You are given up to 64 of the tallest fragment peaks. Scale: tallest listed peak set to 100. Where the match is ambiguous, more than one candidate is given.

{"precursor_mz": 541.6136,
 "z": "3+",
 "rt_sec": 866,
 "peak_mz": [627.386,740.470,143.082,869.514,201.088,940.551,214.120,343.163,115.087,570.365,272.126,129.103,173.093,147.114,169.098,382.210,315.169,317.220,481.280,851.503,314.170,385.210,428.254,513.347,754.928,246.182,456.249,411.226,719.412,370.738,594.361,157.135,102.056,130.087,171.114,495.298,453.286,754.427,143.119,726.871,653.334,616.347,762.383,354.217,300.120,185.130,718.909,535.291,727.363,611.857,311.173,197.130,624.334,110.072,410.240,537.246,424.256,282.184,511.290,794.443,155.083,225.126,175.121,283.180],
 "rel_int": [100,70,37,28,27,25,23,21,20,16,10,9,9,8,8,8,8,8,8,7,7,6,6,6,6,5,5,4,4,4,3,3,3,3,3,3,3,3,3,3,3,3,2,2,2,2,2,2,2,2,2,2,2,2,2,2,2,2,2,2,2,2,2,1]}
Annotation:
y1 +K	147.11
y12^2+	653.33
y13^2+ +F	726.87
y14^2+ +A	762.38
b2 +VA	171.11
y1-H2O	129.10
y1-NH3	130.09
a2	143.12
immonium E	102.06
Proposed peptides:
  VAFGENPKGVYGEQK (prob. 90%)
Modifications: none
Theoretical neutral mass: 1621.8100 Da
Matched intensity: 6%
Bond coverage: 4 of 14
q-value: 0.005
Taxon: Acididesulfobacillus acetoxydans
Probably co-isolated: AAAELGGPVAVK (2+), giving b2 143.08, b3 214.12, y2 246.18, y3 317.22, b4 343.16, b5 456.25, y6 570.37, y7 627.39, y8 740.47, y9 869.51, y10 940.55

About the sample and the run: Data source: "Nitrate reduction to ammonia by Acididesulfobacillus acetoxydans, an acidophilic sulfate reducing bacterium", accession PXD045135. Organism of origin: Acididesulfobacillus acetoxydans. Sample conditions: strain: DSM 29876; material: cells; medium: anoxic basal medium with glycerol and yeast extract; time: mid-exponential phase; treatment: nitrate as electron acceptor (20 mM nitrate). For digestion, trypsin was used. The instrument was Orbitrap Exploris 480, and the fragmentation method was HCD.